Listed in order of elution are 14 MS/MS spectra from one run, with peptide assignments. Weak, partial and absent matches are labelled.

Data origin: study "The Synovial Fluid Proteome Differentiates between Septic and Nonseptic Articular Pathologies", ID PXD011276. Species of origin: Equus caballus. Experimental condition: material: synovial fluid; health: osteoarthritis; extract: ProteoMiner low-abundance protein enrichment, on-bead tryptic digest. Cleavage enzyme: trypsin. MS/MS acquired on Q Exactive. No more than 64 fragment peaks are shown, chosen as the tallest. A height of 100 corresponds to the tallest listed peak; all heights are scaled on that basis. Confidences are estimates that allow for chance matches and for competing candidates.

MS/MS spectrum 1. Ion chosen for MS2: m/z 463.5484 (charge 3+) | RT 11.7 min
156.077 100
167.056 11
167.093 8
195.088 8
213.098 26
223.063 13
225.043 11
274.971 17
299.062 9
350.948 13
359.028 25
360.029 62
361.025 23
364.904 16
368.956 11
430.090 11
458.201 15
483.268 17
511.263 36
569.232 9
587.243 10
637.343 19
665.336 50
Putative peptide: RPGAEPGHEGSTGH
Estimated confidence: 0.90
Error: +0.3 ppm
Ion assignments:
156.077,y1 +H
213.098,y2 +G
458.201,y5 +GST
587.243,y6 +E
511.263,b5
665.336,b7 +PG
195.088,y2-H2O
569.232,y6-H2O
483.268,a5
637.343,a7

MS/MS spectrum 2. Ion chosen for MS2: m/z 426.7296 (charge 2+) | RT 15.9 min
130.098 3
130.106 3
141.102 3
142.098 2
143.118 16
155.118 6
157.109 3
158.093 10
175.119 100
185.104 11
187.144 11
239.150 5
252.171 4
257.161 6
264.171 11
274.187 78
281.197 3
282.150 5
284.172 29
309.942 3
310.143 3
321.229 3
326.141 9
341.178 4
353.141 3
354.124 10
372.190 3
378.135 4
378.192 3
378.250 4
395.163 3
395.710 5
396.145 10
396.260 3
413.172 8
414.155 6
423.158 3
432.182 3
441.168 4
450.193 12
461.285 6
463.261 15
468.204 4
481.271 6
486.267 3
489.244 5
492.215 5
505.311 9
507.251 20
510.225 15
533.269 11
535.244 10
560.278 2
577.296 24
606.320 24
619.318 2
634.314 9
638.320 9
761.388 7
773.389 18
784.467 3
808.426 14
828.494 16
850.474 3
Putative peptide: TIKPDVR and an aluminium ion in place of three protons (+23.958 Da), position not fixed by the fragments
Estimated confidence: 0.90
Ion assignments:
175.119,y1 +R
274.187,y2 +V
413.172,y3 +D(al)
510.225,y4 +P
638.320,y5 +K
157.109,y1-H2O
158.093,y1-NH3
257.161,y2-NH3
395.163,y3-H2O
396.145,y3-NH3
492.215,y4-H2O
187.144,a2

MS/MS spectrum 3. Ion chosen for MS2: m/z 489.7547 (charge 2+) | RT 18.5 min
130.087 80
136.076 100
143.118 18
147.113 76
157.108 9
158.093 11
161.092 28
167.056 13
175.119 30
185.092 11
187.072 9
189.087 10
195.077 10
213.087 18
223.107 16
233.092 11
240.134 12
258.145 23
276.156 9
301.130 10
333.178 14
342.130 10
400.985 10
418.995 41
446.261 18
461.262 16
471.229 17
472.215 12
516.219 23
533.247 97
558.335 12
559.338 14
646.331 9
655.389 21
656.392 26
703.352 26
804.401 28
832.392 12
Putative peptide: RFNDLGEK
Estimated confidence: 0.98
Error: +1.8 ppm
Ion assignments:
147.113,y1 +K
276.156,y2 +E
333.178,y3 +G
446.261,y4 +L
533.247,b4
646.331,b5 +L
703.352,b6 +G
832.392,b7 +E
130.087,y1-NH3
258.145,y2-H2O
516.219,b4-NH3
804.401,a7
187.072,int. GE

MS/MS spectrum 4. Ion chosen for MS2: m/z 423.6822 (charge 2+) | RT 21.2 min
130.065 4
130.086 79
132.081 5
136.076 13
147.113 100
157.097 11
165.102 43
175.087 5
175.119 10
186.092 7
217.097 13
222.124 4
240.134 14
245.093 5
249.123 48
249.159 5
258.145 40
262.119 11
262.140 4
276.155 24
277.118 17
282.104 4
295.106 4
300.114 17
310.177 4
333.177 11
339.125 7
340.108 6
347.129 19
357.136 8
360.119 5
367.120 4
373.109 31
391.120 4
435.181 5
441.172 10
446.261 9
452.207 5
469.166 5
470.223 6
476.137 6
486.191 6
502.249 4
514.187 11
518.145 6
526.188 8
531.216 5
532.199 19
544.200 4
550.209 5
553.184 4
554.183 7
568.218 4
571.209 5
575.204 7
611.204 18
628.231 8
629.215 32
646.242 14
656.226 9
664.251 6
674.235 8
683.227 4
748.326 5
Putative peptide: FNDLGEK, carrying an aluminium ion in place of three protons (+23.958 Da) at an undetermined site
Estimated confidence: 0.90
Ion assignments:
147.113,y1 +K
276.155,y2 +E
333.177,y3 +G
446.261,y4 +L
262.119,b2 +FN
514.187,b4 +D(al)L
571.209,b5 +G
130.086,y1-NH3
258.145,y2-H2O
568.218,y5-NH3
245.093,b2-NH3
554.183,b5-NH3
683.227,b6-NH3
373.109,a3
486.191,a4
367.120,int. ND(al)L

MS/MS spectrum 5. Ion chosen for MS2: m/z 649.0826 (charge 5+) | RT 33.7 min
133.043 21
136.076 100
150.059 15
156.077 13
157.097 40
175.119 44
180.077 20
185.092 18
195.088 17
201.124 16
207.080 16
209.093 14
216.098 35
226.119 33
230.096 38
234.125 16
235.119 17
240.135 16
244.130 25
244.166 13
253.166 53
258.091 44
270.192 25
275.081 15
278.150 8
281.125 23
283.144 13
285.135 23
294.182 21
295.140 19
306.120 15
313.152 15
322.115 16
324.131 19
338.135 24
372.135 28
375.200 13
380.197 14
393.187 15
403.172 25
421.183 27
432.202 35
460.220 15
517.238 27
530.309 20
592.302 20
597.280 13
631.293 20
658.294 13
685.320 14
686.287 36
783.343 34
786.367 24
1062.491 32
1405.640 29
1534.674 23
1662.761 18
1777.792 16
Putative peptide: PSQFHGEPC(cam)NFYDKEVEDC(cam)VTNRPC(cam)R
Estimated confidence: 0.90
Error: -1.4 ppm
Ion assignments:
175.119,y1 +R
432.202,y3 +PC(cam)
1062.491,y8
1405.640,y11 +VED
1534.674,y12 +E
1662.761,y13 +K
1777.792,y14 +D
185.092,b2 +PS
313.152,b3 +Q
460.220,b4 +F
597.280,b5 +H
783.343,b7 +GE
685.320,y5-NH3
786.367,y6-NH3
295.140,b3-H2O
157.097,a2
306.120,int. HGE-H2O
324.131,int. HGE
372.135,int. PC(cam)N
421.183,int. HGEP
133.043,Imm-C(cam)
136.076,Imm-Y

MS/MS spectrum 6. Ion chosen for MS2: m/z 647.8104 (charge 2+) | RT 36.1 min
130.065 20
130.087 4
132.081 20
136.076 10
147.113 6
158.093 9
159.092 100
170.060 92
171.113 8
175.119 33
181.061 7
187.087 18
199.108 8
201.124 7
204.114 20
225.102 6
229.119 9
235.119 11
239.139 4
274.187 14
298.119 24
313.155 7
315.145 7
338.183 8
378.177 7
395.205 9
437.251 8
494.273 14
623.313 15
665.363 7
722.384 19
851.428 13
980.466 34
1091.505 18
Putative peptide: WQEEVE(cam)VYR
Estimated confidence: 0.65
Other candidates: another sequence or form (confidence 0.35)
Ion assignments:
175.119,y1 +R
338.183,y2 +Y
437.251,y3 +V
623.313,y4 +E(cam)
722.384,y5 +V
851.428,y6 +E
980.466,y7 +E
315.145,b2 +WQ
158.093,y1-NH3
1091.505,y8-NH3
298.119,b2-NH3
201.124,int. EV-CO
229.119,int. EV
136.076,Imm-Y
159.092,Imm-W

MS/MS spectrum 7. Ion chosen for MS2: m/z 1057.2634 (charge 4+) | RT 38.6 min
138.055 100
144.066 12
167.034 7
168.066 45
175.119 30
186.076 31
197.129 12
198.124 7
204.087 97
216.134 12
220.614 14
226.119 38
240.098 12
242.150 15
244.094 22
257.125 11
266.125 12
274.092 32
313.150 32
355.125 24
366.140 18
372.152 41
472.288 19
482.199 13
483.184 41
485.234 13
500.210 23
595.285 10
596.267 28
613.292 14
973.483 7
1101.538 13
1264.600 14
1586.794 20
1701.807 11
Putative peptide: QDQQIIQPQSPVAVGQSKPGC(cam)YDN(deam)GKHYQINQQWER
Estimated confidence: 0.65
Other candidates: QDQQIIQPQSPVAVGQSKPGC(cam)YDNGKHYQINQQWER as its M+1 isotope (confidence 0.25)
The 1 Da shift has two readings: isotope or deamidation.
Ion assignments, assuming the first:
175.119,y1 +R
973.483,y7
1101.538,y8 +Q
1264.600,y9 +Y
1586.794,y12 +GKH
1701.807,y13 +N(deam)
244.094,b2 +QD
372.152,b3 +Q
500.210,b4 +Q
613.292,b5 +I
355.125,b3-NH3
482.199,b4-H2O
483.184,b4-NH3
595.285,b5-H2O
596.267,b5-NH3
313.150,int. PQS
485.234,int. DQQI

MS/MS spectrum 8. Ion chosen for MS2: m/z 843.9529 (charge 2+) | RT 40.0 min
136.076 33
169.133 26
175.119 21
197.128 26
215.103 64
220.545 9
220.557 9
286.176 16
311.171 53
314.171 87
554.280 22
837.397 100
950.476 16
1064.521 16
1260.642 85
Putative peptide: VDVLPVNLPGEH(cam)GQR
Estimated confidence: 0.70
Other candidates: another sequence or form (confidence 0.30)
Ion assignments:
175.119,y1 +R
554.280,y4 +H(cam)GQ
837.397,y7 +PGE
950.476,y8 +L
1064.521,y9 +N
1260.642,y11 +PV
215.103,b2 +VD
314.171,b3 +V
286.176,a3
169.133,int. PV-CO
197.128,int. PV
311.171,int. PVN

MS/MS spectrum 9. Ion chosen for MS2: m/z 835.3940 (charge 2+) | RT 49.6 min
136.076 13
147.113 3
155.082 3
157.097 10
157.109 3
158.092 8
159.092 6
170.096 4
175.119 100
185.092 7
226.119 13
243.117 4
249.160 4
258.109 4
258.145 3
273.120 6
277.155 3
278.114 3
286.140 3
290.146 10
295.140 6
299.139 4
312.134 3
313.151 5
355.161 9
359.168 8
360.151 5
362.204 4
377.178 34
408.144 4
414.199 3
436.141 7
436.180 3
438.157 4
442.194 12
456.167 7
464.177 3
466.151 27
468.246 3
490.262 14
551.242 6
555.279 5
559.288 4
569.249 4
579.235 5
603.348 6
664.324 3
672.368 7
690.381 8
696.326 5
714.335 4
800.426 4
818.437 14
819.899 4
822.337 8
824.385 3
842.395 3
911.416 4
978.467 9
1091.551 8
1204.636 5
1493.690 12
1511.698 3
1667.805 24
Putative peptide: SPQELLC(cam)GASLISDR plus an aluminium ion in place of three protons (+23.958 Da), site not determined
Estimated confidence: 0.90
Ion assignments:
175.119,y1 +R
290.146,y2 +D
377.178,y3 +S
490.262,y4 +I
603.348,y5 +L
690.381,y6 +S
818.437,y8 +GA
978.467,y9 +C(cam)
1091.551,y10 +L
1204.636,y11 +L
185.092,b2 +SP
313.151,b3 +Q
466.151,b4 +E(al)
579.235,b5 +L
157.109,y1-H2O
158.092,y1-NH3
273.120,y2-NH3
359.168,y3-H2O
360.151,y3-NH3
672.368,y6-H2O
800.426,y8-H2O
295.140,b3-H2O
157.097,a2
438.157,a4
551.242,a5
226.119,int. PQ

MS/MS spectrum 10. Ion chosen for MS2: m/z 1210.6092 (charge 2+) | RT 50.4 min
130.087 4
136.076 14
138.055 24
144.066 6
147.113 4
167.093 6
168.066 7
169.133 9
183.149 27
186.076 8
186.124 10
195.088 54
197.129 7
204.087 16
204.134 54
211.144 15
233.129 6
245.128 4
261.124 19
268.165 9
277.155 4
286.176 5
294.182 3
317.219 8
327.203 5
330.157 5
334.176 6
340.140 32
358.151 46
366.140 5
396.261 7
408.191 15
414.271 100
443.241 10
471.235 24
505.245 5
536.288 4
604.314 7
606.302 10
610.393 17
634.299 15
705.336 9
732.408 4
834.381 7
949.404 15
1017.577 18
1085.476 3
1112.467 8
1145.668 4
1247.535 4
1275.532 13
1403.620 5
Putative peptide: unknown

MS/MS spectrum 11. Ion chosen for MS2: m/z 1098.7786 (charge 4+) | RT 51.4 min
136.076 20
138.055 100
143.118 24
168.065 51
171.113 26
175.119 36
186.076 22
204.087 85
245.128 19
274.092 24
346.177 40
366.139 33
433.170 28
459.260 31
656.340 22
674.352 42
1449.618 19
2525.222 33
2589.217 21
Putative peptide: TPFITNPGYDNGNGIQLP(ox)GTSGQQPSVGQQMIFEEHGFRR as its M+1 isotope
Estimated confidence: 0.25
Other candidates: TPFITNPGYDNGNGIQLPGTSGQQPSVGQQM(ox)IFEEHGFRR as its M+1 isotope (confidence 0.10); TPFITNPGYDN(deam)GNGIQLPGTSGQQPSVGQQM(ox)IFEEHGFRR (confidence 0.10); TPFITNPGYDNGN(deam)GIQLPGTSGQQPSVGQQM(ox)IFEEHGFRR (confidence 0.05); another sequence or form (confidence 0.50)
Ion assignments, assuming the first:
175.119,y1 +R
2589.217,y23
346.177,b3 +TPF
459.260,b4 +I
674.352,b6 +TN
656.340,b6-H2O
171.113,a2
433.170,int. PGYD
136.076,Imm-Y

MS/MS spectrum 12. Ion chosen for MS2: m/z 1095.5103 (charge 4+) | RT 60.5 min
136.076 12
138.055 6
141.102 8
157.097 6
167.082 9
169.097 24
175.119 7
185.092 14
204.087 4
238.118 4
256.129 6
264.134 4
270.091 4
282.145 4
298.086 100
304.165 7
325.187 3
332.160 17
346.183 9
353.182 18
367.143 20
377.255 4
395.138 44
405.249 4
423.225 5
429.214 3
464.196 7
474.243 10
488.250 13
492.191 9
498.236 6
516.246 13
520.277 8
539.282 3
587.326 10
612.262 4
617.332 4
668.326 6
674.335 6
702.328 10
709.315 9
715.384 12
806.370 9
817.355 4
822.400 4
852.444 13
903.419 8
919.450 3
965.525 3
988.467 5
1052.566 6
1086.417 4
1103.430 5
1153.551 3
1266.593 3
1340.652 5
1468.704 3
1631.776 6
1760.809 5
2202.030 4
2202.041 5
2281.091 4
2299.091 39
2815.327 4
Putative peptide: C(pyrocam)GPPPPIDNGDITTFPSPAYPPGSTVEYQC(cam)QSLHQLQGNR
Estimated confidence: 0.70
Other candidates: another sequence or form (confidence 0.30)
Ion assignments:
175.119,y1 +R
346.183,y3 +GN
474.243,y4 +Q
587.326,y5 +L
715.384,y6 +Q
852.444,y7 +H
965.525,y8 +L
1052.566,y9 +S
1340.652,y11 +C(cam)Q
1468.704,y12 +Q
1631.776,y13 +Y
1760.809,y14 +E
2202.041,y19
2299.091,y20 +P
298.086,b3 +C(pyrocam)GP
395.138,b4 +P
492.191,b5 +P
702.328,b7 +PI
817.355,b8 +D
2281.091,y20-H2O
1086.417,b11-NH3
270.091,a3
367.143,a4
464.196,a5
674.335,a7
141.102,int. PA-CO
157.097,int. PS-CO
167.082,int. PS-H2O
169.097,int. PA
185.092,int. PS
238.118,int. SPA-H2O
256.129,int. SPA
264.134,int. PSP-H2O
282.145,int. PSP
332.160,int. FPS
353.182,int. PSPA
405.249,int. PPPI
423.225,int. PPID
429.214,int. FPSP
516.246,int. PSPAY
520.277,int. PPPID
539.282,int. PPGSTV
612.262,int. PIDNGD
617.332,int. PPPPID
136.076,Imm-Y

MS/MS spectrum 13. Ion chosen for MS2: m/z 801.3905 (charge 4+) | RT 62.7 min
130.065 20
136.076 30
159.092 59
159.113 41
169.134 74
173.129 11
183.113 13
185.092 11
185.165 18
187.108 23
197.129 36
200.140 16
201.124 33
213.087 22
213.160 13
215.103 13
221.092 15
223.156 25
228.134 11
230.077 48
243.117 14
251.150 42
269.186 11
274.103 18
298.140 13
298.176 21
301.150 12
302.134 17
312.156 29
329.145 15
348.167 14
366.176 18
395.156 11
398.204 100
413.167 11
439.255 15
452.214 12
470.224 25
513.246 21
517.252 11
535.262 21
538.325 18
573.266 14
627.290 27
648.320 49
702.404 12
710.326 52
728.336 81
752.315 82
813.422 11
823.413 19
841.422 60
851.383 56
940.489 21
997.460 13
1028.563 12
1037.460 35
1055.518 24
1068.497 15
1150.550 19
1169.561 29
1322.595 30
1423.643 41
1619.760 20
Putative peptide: HLDFNTLVDNISVDPVTGDLWVGC(cam)HPN(-nh3)GK
Estimated confidence: 0.65
Other candidates: another sequence or form (confidence 0.35)
Ion assignments:
301.150,y3 +N(-nh3)GK
398.204,y4 +P
535.262,y5 +H
752.315,y7 +GC(cam)
851.383,y8 +V
1037.460,y9 +W
1150.550,y10 +L
1322.595,y12 +GD
1423.643,y13 +T
1619.760,y15 +PV
251.150,b2 +HL
366.176,b3 +D
513.246,b4 +F
627.290,b5 +N
728.336,b6 +T
841.422,b7 +L
940.489,b8 +V
1055.518,b9 +D
1169.561,b10 +N
187.108,y2-NH3
348.167,b3-H2O
710.326,b6-H2O
823.413,b7-H2O
223.156,a2
813.422,a7
169.134,int. PV-CO
173.129,int. IS-CO
183.113,int. IS-H2O
185.092,int. DP-CO
185.165,int. LV-CO
197.129,int. PV
200.140,int. NI-CO
201.124,int. IS
213.087,int. DP
213.160,int. LV
215.103,int. VD
228.134,int. NI
230.077,int. DN
274.103,int. TGD
298.176,int. PVT
302.134,int. SVD
312.156,int. VDP
329.145,int. VDN
470.224,int. PVTGD
159.092,Imm-W

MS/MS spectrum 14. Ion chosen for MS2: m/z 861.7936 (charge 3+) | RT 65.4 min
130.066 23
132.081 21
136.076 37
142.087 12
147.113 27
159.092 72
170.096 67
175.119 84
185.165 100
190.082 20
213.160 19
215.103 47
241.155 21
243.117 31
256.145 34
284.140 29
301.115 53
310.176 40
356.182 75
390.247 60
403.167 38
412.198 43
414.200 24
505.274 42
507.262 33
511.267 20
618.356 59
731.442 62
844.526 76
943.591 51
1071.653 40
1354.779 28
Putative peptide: LVN(deam)GQLTGWGDSPWQVILLDSKR
Estimated confidence: 0.70
Other candidates: LVNGQLTGWGDSPWQVILLDSKR as its M+1 isotope (confidence 0.10); LVNGQ(deam)LTGWGDSPWQVILLDSKR (confidence 0.05)
The 1 Da shift has two readings: isotope or deamidation.
Ion assignments, assuming the first:
175.119,y1 +R
390.247,y3 +SK
505.274,y4 +D
618.356,y5 +L
731.442,y6 +L
844.526,y7 +I
943.591,y8 +V
1071.653,y9 +Q
1354.779,y11 +PW
213.160,b2 +LV
310.176,b3-H2O
185.165,a2
215.103,int. VN(deam)
256.145,int. PW-CO
284.140,int. PW
301.115,int. N(deam)GQ
412.198,int. PWQ
414.200,int. N(deam)GQL
511.267,int. PWQV
159.092,Imm-W